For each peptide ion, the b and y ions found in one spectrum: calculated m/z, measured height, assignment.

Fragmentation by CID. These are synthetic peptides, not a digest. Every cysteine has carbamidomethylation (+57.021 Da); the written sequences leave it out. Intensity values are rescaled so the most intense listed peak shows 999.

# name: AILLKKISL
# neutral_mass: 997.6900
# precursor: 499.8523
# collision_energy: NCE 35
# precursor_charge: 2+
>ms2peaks
185.128:160 (b2),
219.134:91 (y2),
230.660:1 (y4(2+)),
270.199:3 (b5(2+)),
294.708:2 (y5(2+)),
298.213:179 (b3),
332.218:12 (y3),
334.247:7 (b6(2+)),
351.250:50 (y6(2+)),
390.789:38 (b7(2+)),
407.792:999 (y7(2+)),
411.297:53 (b4),
434.305:85 (b8(2+)),
460.313:101 (y4),
464.334:117 (y8(2+)),
539.392:8 (b5),
588.408:295 (y5),
667.487:47 (b6),
701.492:340 (y6),
780.571:159 (b7),
814.576:337 (y7),
867.603:27 (b8),
927.660:1 (y8)
$$$$

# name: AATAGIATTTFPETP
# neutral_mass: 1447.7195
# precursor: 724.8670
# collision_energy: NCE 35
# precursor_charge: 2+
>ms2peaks
217.118:77 (y2),
244.129:27 (b3),
315.166:31 (b4),
346.161:14 (y3),
372.188:54 (b5),
443.214:999 (y4),
485.272:633 (b6),
556.309:312 (b7),
590.282:392 (y5),
657.357:386 (b8),
691.330:187 (y6),
758.404:126 (b9),
792.377:365 (y7),
859.452:371 (b10),
893.425:326 (y8),
964.462:994 (y9),
1006.520:943 (b11),
1077.546:28 (y10),
1103.573:26 (b12),
1134.568:48 (y11),
1205.605:38 (y12),
1232.616:245 (b13),
1306.652:2 (y13),
1333.663:905 (b14)
$$$$

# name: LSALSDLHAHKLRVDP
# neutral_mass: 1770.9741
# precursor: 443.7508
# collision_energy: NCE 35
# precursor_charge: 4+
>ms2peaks
201.123:61 (b2),
231.098:1 (y2),
243.154:1 (y6(3+)),
272.160:16 (b3),
300.179:4 (y5(2+)),
312.519:2 (y8(3+)),
330.166:2 (y3),
349.186:4 (b10(3+)),
358.205:14 (y9(3+)),
364.227:12 (y6(2+)),
385.245:10 (b4),
391.884:7 (b11(3+)),
395.900:251 (y10(3+)),
419.227:7 (b8(2+)),
429.579:19 (b12(3+)),
432.756:16 (y7(2+)),
463.253:77 (y12(3+)),
468.275:12 (y8(2+)),
472.277:3 (b5),
481.612:3 (b13(3+)),
500.948:193 (y13(3+)),
514.635:5 (b14(3+)),
523.275:4 (b10(2+)),
524.627:999 (y14(3+)),
536.804:20 (y9(2+)),
553.637:882 (y15(3+)),
587.304:25 (b6),
587.322:25 (b11(2+)),
593.346:18 (y10(2+)),
599.351:11 (y5),
650.860:23 (y11(2+)),
694.376:196 (y12(2+)),
700.388:2 (b7),
721.915:1 (b13(2+)),
727.446:2 (y6),
750.918:55 (y13(2+)),
771.449:1 (b14(2+)),
786.436:2 (y14(2+)),
829.952:1 (y15(2+)),
837.446:1 (b8),
864.505:1 (y7),
908.484:1 (b9)
$$$$

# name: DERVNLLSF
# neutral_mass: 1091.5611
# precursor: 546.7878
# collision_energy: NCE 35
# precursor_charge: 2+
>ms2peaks
166.086:150 (y1),
245.077:10 (b2),
253.118:591 (y2),
364.190:62 (b6(2+)),
366.202:130 (y3),
401.178:26 (b3),
420.732:77 (b7(2+)),
464.248:397 (b8(2+)),
479.286:43 (y4),
489.274:5 (y8(2+)),
500.246:50 (b4),
593.329:23 (y5),
614.289:48 (b5),
692.398:20 (y6),
727.373:242 (b6),
840.457:999 (b7),
848.499:11 (y7),
927.489:343 (b8)
$$$$